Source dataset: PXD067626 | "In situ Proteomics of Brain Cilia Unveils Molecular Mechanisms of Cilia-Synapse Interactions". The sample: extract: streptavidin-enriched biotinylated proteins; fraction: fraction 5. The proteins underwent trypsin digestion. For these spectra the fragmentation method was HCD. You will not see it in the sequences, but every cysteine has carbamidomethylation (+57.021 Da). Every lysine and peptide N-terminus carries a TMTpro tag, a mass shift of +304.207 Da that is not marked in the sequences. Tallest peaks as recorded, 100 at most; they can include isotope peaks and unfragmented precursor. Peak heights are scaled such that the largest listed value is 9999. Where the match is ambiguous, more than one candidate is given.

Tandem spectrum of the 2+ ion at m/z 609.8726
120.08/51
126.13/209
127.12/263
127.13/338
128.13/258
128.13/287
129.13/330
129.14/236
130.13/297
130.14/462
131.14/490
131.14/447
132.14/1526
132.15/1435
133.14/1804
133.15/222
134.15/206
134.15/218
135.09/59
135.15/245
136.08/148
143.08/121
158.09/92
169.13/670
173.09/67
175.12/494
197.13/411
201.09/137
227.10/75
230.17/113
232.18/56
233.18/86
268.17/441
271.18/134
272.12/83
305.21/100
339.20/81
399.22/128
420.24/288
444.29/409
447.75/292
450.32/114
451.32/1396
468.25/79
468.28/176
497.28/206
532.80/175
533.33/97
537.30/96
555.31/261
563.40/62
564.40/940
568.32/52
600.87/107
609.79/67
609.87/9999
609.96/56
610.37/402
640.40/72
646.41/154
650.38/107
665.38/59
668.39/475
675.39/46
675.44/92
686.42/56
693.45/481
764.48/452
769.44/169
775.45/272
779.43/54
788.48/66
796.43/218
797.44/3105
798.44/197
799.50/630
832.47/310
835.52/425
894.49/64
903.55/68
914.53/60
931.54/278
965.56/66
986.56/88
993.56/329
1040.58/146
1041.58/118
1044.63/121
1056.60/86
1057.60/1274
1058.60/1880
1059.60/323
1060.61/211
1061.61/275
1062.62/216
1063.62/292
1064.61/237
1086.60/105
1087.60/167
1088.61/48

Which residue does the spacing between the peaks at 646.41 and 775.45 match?
The distance between the peaks is 129.04, which fits the residue mass of glutamate (E), 129.04.

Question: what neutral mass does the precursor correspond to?
Using (m/z − 1.00728) × 2, the mass is 1217.731 Da.

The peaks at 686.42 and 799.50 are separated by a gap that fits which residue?
Subtraction gives 113.08, which matches the residue mass of leucine or isoleucine (L/I) (113.08).

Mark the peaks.
175.12: y1
444.29: y4
686.42: y6
799.50: y7
420.24: b1
533.33: b2
646.41: b3
775.45: b4
832.47: b5
931.54: b6
1044.63: b7
158.09: y1-NH3
271.18: y2-NH3
903.55: a6
600.87: p-H2O^2+
609.87: p^2+
305.21: intact tag
126.13: tag reporter
127.12: tag reporter
127.13: tag reporter
128.13: tag reporter
128.13: tag reporter
129.13: tag reporter
129.14: tag reporter
130.13: tag reporter
130.14: tag reporter
131.14: tag reporter
131.14: tag reporter
132.14: tag reporter
132.15: tag reporter
133.14: tag reporter
133.15: tag reporter
134.15: tag reporter
134.15: tag reporter
135.15: tag reporter
610.37: p^2+ isotope

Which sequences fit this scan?
DILEGVLR
Estimated probability: 0.99

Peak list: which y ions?
y1, y4, y6 and y7.

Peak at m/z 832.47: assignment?
The identity of the m/z 832.47 peak is b5: the first 5 residues (DILEG), charge 1+.

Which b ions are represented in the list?
b1, b2, b3, b4, b5, b6 and b7.

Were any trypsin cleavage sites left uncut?
No missed sites.